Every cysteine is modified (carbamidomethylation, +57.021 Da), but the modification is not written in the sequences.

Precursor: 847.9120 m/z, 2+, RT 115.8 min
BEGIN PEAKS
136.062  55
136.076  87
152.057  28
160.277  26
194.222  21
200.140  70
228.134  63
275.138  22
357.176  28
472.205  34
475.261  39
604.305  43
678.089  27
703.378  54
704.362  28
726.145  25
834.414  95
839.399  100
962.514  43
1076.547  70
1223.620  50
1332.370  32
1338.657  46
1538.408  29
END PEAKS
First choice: NLEDFNKMVEAGATR (prob. 99%)
Modified residues: none; Precursor error: +0.0 ppm; Matched intensity: 66%; Backbone bonds with an ion: 9 of 14
What each peak is: 200.140 [a2]; 228.134 [b2]; 357.176 [b3]; 472.205 [b4]; 475.261 [y5]; 604.305 [y6]; 703.378 [y7]; 834.414 [y8]; 839.399 [precursor-NH3²⁺]; 962.514 [y9]; 1076.547 [y10]; 1223.620 [y11]; 1338.657 [y12]

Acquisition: The sample was obtained from Staphylococcus aureus. The enzyme used for digestion was trypsin.